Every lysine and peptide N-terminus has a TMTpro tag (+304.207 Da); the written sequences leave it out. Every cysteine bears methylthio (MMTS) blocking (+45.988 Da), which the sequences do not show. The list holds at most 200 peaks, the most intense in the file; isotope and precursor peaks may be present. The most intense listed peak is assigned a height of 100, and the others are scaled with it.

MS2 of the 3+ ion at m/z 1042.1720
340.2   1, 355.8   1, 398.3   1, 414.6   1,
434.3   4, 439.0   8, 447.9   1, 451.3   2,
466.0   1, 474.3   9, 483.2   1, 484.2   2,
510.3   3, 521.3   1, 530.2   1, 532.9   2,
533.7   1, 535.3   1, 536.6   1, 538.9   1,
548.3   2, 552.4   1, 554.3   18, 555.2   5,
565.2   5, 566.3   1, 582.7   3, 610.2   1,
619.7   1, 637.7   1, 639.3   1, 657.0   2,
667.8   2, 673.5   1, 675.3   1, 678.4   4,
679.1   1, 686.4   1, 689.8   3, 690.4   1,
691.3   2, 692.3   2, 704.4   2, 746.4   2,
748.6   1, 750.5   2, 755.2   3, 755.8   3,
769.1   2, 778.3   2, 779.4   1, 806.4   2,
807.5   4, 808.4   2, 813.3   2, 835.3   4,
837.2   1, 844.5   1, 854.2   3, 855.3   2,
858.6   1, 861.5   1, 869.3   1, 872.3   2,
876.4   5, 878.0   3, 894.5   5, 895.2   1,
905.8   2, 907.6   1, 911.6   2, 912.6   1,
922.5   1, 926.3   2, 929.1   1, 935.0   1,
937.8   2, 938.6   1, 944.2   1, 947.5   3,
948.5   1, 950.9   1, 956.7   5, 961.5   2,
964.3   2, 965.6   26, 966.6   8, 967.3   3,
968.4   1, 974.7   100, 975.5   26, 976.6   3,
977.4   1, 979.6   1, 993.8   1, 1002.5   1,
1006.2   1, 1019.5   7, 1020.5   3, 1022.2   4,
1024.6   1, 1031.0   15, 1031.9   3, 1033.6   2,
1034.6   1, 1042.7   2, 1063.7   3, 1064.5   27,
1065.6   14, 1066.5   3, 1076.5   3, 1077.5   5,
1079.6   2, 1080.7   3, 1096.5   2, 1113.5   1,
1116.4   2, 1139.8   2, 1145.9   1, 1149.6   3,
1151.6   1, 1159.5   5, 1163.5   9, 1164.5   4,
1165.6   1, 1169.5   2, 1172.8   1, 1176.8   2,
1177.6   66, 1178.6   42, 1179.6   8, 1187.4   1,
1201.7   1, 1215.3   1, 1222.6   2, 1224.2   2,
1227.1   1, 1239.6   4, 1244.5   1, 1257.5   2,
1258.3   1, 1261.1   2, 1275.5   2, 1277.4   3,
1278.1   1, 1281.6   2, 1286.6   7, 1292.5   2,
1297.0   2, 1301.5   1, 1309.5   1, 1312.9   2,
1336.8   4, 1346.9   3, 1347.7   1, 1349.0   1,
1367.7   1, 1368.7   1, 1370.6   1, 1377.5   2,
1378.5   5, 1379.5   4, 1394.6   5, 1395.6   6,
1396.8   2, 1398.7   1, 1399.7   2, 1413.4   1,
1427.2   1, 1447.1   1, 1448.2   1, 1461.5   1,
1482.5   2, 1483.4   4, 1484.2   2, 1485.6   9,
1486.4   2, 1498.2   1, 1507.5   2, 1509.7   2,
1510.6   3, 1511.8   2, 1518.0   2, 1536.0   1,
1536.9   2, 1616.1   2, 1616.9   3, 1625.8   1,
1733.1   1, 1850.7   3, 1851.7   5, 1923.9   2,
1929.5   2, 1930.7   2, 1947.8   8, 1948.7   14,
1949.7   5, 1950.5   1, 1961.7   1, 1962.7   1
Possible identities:
1) EMLESAVLPPEDMSQSGPSGSHPQGPR (99%)
Calculated monoisotopic mass: 3123.4926 Da
Precursor error: +0.5 ppm
Intensity explained: 53%
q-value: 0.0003
From protein: Ribosomal RNA processing protein 1 homolog B (RRP1B, Q14684)
Position in protein: 485-511
Observed mass: 3123.494 Da
Order taken from the database: P10-D12, S14-Q15, P18-S19, G20-S21, P23-R27
Peak identities: 554.3 (y5) | 691.3 (y6) | 835.3 (y8) | 1019.5 (y10) | 510.3 (y10(2+)) | 1076.5 (y11) | 1163.5 (y12) | 689.8 (y14(2+)) | 1509.7 (y15) | 1850.7 (y18) | 1947.8 (y19) | 974.7 (y19(2+)) | 1031.0 (y20(2+)) | 1080.7 (y21(2+)) | 1224.2 (y24(2+)) | 434.3 (b1) | 565.2 (b2) | 678.4 (b3) | 807.5 (b4) | 894.5 (b5) | 1064.5 (b7) | 1177.6 (b8) | 876.4 (b5-H2O) | 947.5 (b6-H2O) | 474.3 (b6-H2O(2+)) | 965.6 (b6 or y19-H2O(2+)) | 555.2 (y5 isotope) | 566.3 (b2 isotope) | 808.4 (b4 isotope) | 948.5 (b6-H2O isotope) | 1020.5 (y10 isotope) | 1065.6 (b7 isotope) | 1164.5 (y12 isotope) | 1178.6 (b8 isotope)

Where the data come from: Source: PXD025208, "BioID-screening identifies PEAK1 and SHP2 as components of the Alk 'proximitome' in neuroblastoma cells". The sample was obtained from Homo sapiens. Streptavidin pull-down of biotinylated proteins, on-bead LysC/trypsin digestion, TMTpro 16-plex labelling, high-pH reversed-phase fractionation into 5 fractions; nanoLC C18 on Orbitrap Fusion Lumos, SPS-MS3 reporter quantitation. Enzyme used for proteolysis: trypsin. Mass spectrometer Orbitrap Fusion Lumos, fragmentation CID. The fragment scans are low resolution (about ±0.5 m/z).